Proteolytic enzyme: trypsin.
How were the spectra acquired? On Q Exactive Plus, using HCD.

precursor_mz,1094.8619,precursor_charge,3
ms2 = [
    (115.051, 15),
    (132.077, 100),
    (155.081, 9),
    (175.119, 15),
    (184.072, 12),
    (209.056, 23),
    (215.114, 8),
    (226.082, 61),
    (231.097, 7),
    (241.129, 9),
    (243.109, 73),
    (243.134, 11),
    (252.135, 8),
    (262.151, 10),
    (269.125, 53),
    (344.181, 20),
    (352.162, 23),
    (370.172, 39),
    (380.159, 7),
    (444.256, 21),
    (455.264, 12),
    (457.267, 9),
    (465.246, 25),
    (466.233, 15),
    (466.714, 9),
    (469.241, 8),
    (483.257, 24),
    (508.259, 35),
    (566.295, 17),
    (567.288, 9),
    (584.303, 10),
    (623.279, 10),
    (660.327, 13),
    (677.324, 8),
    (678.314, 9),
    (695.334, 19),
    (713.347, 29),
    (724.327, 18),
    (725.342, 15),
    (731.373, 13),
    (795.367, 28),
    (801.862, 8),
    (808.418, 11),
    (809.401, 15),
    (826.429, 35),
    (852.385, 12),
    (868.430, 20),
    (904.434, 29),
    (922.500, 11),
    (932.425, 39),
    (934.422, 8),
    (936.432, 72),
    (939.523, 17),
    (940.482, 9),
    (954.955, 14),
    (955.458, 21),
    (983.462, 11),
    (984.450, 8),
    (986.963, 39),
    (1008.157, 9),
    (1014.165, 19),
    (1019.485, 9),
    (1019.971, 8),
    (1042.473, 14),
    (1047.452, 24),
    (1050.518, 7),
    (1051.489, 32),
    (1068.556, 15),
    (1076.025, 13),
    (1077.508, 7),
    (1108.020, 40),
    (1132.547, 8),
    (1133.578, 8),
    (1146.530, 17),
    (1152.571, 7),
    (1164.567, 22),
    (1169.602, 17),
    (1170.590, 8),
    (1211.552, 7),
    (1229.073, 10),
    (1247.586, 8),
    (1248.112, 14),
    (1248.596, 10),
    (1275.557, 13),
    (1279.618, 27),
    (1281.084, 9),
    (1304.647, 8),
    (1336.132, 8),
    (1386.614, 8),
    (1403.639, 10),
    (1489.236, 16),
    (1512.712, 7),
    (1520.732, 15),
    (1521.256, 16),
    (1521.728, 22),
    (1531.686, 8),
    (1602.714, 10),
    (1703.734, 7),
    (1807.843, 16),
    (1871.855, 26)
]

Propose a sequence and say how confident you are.
  NQPGNTLTEILETPATAQQEVDHATDM(+15.99)VSR | 0.99

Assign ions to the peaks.
155.081 int(PG) | 175.119 y1 | 215.114 a2 | 226.082 b2-17 | 231.097 int(TE) | 243.109 b2 | 243.134 int(EI) | 262.151 y2 | 269.125 int(PGN) | 344.181 int(LTE) | 352.162 int(VDH) | 370.172 int(PGNT) | 380.159 b4-17 | 444.256 y4-64 | 457.267 int(LTEI) | 466.714 y8^2+ | 469.241 int(PATAQ) | 483.257 int(PGNTL) | 508.259 y4 | 584.303 int(PGNTLT) | 623.279 y5 | 724.327 y6 | 731.373 y7-64 | 795.367 y7 | 801.862 y14^2+ | 852.385 y15^2+ | 868.430 y8-64 | 904.434 y17-64^2+ | 932.425 y8 | 936.432 y17^2+ | 954.955 y18-64^2+ | 955.458 b9 | 986.963 y18^2+ | 1019.485 y19-64^2+ | 1042.473 y19-18^2+ | 1047.452 y9 | 1050.518 b10-18 | 1051.489 y19^2+ | 1076.025 y20-64^2+ | 1108.020 y20^2+ | 1146.530 y10 | 1164.567 y21^2+ | 1229.073 y22^2+ | 1275.557 y11 | 1279.618 y23^2+ | 1336.132 y24^2+ | 1386.614 y12-17 | 1403.639 y12 | 1520.732 y28^2+ | 1531.686 y13 | 1602.714 y14 | 1703.734 y15 | 1871.855 y17

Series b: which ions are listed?
b2 and b9.

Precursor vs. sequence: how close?
Expected m/z 1094.8563; deviation +5.1 ppm.